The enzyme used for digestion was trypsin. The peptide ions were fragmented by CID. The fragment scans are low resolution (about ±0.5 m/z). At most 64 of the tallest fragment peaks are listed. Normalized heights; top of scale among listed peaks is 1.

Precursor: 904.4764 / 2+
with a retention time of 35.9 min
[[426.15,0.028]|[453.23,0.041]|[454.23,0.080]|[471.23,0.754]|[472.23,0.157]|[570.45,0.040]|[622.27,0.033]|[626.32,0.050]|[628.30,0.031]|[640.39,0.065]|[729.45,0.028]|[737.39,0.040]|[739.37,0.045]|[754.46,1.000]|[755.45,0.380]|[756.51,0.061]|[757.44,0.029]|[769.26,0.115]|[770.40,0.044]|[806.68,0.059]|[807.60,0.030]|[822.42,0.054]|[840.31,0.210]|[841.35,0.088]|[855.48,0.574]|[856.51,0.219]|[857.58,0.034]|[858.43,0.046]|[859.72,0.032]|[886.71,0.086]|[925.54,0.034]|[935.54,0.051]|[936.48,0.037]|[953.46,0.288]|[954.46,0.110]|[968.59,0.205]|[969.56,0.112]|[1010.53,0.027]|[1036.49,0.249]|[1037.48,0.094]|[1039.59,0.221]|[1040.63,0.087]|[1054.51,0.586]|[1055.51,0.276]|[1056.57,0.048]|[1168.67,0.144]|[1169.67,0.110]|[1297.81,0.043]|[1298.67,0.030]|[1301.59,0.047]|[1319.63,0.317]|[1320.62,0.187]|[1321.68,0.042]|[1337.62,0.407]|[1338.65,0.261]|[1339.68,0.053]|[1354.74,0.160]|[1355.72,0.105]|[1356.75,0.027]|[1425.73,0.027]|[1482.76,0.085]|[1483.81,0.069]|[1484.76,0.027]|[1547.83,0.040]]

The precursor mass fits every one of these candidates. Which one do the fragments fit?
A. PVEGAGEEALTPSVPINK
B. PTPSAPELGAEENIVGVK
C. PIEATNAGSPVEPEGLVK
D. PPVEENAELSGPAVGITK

Answer: A (PVEGAGEEALTPSVPINK).

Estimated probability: 0.99
Peak labels: y7 at 754.46, y4 at 471.23, b11 at 1054.51, y8 at 855.48, b14 at 1337.62, y7 13C at 755.45, b14-H2O at 1319.63, b10 at 953.46, b11 13C at 1055.51, b14 13C at 1338.65, b11-H2O at 1036.49, y10 at 1039.59, y8 13C at 856.51, b9 at 840.31, y9 at 968.59, b14-H2O 13C at 1320.62, y13 at 1354.74, y4 13C at 472.23, y11 at 1168.67, b8 at 769.26, y9 13C at 969.56, y11 13C at 1169.67, b10 13C at 954.46, y13 13C at 1355.72, b11-H2O 13C at 1037.48, b9 13C at 841.35, y10 13C at 1040.63, y15 at 1482.76, y15 13C at 1483.81, b9-H2O at 822.42, b10-H2O at 935.54, b8 13C at 770.40, y12 at 1297.81, y4-H2O at 453.23, b16 at 1547.83, y5 at 570.45, y7-NH3 at 737.39, b10-H2O 13C at 936.48, a10 at 925.54, b7-H2O at 622.27, y12 13C at 1298.67, a5 at 426.15, y14 at 1425.73